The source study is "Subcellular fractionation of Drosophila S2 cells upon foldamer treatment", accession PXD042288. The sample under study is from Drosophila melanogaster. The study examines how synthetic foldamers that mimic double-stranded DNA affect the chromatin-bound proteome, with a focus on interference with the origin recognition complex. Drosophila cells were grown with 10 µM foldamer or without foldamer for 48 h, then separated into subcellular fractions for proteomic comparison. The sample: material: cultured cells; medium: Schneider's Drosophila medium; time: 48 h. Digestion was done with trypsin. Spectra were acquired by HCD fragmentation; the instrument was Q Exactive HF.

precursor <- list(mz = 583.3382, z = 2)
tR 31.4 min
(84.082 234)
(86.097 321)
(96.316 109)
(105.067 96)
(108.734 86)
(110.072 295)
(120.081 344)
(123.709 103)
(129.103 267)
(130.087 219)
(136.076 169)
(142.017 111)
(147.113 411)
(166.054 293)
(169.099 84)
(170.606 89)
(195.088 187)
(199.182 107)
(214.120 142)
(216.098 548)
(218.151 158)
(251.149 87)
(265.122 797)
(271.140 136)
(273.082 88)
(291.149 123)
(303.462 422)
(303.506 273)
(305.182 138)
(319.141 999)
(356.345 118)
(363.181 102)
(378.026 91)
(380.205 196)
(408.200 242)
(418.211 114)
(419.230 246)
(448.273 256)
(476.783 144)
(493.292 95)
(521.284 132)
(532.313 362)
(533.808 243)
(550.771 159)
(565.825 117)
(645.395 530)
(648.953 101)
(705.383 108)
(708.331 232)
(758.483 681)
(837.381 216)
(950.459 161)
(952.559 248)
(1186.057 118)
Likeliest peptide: VNGHLLLNSAK
Match probability: 99%
Modified residues: none; Calculated mass: 1164.6615 Da; Precursor mass error: +0.3 ppm; Explained intensity: 46%; Bonds covered: 10 of 10; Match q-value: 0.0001; Neutral mass: 1164.662 Da; Residues whose order the peaks leave open: none
Fragment annotation:
(84.082 234) <imm(K-17)>
(86.097 321) <imm(L/I)>
(96.316 109) <none>
(105.067 96) <none>
(108.734 86) <none>
(110.072 295) <imm(H)>
(120.081 344) <none>
(123.709 103) <none>
(129.103 267) <y1-18>
(130.087 219) <y1-17>
(136.076 169) <none>
(142.017 111) <none>
(147.113 411) <y1>
(166.054 293) <none>
(169.099 84) <none>
(170.606 89) <none>
(195.088 187) <none>
(199.182 107) <none>
(214.120 142) <b2>
(216.098 548) <none>
(218.151 158) <y2>
(251.149 87) <none>
(265.122 797) <none>
(271.140 136) <b3>
(273.082 88) <none>
(291.149 123) <none>
(303.462 422) <none>
(303.506 273) <none>
(305.182 138) <y3>
(319.141 999) <none>
(356.345 118) <none>
(363.181 102) <none>
(378.026 91) <none>
(380.205 196) <a4>
(408.200 242) <b4>
(418.211 114) <none>
(419.230 246) <y4>
(448.273 256) <y8(2+)>
(476.783 144) <y9(2+)>
(493.292 95) <a5>
(521.284 132) <b5>
(532.313 362) <y5>
(533.808 243) <y10(2+)>
(550.771 159) <none>
(565.825 117) <none>
(645.395 530) <y6>
(648.953 101) <none>
(705.383 108) <none>
(708.331 232) <none>
(758.483 681) <y7>
(837.381 216) <none>
(950.459 161) <none>
(952.559 248) <y9>
(1186.057 118) <none>